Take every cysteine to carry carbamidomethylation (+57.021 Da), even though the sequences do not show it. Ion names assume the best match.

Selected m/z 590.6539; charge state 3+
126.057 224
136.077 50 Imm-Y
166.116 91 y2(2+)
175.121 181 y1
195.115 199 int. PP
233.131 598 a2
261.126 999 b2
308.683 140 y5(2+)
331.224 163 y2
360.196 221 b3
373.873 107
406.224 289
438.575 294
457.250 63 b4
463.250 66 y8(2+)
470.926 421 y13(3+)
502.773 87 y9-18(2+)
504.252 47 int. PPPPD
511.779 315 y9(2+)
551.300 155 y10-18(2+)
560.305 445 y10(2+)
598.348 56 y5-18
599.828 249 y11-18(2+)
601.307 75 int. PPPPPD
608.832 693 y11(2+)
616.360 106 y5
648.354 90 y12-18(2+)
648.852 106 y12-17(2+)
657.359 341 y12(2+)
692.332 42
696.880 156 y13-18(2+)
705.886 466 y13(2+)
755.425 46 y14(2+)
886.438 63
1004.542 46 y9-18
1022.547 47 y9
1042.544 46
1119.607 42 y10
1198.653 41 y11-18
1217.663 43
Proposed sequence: PYVPPPPPPPDGLDRR
How sure: confident
Mods: none
Chemical formula: C82H124N22O22
Error: +7.8 ppm
Matched intensity: 86%
Protein match: Lysyl oxidase homolog 1 (LOXL1, Q08397)
Location: 258-273
Observed mass: 1768.940 Da
Order not shown by the fragments: P1-Y2, P9-D11, G12-D14

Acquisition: The origin of the sample is Homo sapiens. Proteins were cut into peptides with trypsin. Fragmentation = HCD.